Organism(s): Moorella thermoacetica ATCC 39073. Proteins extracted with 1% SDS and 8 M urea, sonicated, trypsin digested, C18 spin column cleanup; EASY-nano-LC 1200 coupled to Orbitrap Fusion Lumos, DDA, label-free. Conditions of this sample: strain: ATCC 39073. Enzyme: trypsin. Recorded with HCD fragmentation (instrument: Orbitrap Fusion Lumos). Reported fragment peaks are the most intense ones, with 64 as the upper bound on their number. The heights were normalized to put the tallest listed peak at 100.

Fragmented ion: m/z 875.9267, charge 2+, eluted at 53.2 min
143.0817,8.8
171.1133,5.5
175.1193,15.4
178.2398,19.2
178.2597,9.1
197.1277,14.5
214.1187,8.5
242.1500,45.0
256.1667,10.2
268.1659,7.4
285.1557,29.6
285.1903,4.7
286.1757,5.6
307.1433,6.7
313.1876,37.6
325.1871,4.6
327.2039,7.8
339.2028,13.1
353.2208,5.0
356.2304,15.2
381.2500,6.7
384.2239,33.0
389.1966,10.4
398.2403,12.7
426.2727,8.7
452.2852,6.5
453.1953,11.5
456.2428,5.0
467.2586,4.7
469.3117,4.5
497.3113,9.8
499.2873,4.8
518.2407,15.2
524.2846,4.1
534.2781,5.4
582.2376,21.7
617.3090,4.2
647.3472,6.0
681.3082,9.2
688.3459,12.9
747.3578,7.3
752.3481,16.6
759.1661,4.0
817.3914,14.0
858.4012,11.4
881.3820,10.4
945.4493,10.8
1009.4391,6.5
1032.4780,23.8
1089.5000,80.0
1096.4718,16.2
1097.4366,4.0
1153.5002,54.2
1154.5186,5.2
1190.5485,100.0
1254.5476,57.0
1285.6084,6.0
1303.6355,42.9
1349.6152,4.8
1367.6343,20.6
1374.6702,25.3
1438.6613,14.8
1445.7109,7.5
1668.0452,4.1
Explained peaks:
1190.55: y11-CH4SO
1089.50: y10-CH4SO
1254.55: y11
1153.50: y10
242.15: b3
1303.64: y12-CH4SO
313.19: b4
384.22: b5
1374.67: y13-CH4SO
1032.48: y9-CH4SO
582.24: y4
1367.63: y12
752.35: y6
1096.47: y9
175.12: y1
356.23: a5
518.24: y4-CH4SO
1438.66: y13
817.39: y7-CH4SO
688.35: y6-CH4SO
453.20: y3
945.45: y8-CH4SO
881.38: y7
389.20: y3-CH4SO
256.17: internal AAL
497.31: b6
681.31: y5
143.08: b2
1445.71: y14-CH4SO
268.17: internal ALT-H2O
1009.44: y8
286.18: internal ALT
1349.62: y12-H2O
285.19: a4
469.31: a6
617.31: y5-CH4SO
Putative peptide: AAVAALTGSQEAVEMM(ox)R
Probability: 0.50
Competing matches: AAVAALTGSQEAVEM(ox)MR - 0.50
The peaks do not settle the modification site.
Observed mass: 1749.839 Da